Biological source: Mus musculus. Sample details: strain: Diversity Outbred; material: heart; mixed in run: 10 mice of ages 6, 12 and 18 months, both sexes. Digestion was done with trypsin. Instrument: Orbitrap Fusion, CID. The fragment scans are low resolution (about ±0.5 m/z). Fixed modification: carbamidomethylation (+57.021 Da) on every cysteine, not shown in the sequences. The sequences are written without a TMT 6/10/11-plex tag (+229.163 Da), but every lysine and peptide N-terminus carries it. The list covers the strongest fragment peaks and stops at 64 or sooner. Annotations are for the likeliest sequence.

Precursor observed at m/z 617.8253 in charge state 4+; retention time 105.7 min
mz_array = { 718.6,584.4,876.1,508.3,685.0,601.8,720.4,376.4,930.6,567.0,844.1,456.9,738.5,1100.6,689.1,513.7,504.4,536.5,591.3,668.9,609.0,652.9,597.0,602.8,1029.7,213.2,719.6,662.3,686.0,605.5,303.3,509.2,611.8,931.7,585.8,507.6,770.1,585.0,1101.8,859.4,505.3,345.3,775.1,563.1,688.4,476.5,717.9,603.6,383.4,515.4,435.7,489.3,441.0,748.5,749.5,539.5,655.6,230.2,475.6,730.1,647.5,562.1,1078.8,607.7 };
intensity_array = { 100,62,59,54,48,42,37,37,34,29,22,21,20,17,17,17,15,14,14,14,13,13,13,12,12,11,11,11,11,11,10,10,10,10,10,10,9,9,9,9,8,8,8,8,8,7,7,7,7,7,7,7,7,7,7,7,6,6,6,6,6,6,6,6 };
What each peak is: no assignments
Matches: no confident match